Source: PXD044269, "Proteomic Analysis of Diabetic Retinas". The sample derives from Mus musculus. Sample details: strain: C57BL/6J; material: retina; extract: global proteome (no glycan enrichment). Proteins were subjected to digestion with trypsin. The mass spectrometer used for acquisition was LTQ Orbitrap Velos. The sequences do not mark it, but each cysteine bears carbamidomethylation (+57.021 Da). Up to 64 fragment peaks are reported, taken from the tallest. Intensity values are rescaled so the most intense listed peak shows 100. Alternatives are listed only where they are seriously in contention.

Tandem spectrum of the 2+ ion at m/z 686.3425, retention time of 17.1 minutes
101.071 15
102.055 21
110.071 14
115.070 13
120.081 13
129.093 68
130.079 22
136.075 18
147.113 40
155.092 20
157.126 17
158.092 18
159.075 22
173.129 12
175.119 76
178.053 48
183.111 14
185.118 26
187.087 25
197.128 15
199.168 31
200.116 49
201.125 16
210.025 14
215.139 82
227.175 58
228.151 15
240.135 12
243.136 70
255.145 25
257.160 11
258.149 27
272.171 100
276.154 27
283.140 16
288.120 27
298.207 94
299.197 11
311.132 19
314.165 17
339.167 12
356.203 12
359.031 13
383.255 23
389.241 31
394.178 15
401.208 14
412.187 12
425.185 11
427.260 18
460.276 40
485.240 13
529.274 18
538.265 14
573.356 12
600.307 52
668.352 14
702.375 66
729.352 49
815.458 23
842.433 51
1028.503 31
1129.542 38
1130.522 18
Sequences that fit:
1. LETGELEAQEPR	secure
Calculated monoisotopic mass: 1370.6678 Da
Explained intensity: 37%
Bonds covered: 9 of 11
Protein: Rootletin (Crocc, Q8CJ40)
Organism: Mus musculus
Residues whose order the peaks leave open: L1-E2, Q9-E10
Assigned peaks: 175.119 y1 | 272.171 y2 | 529.274 y4 | 600.307 y5 | 729.352 y6 | 842.433 y7 | 1028.503 y9 | 1129.542 y10 | 243.136 b2 | 401.208 b4 | 158.092 y1-17 | 255.145 y2-17 | 215.139 a2 | 288.120 int ETG | 101.071 imm Q | 102.055 imm E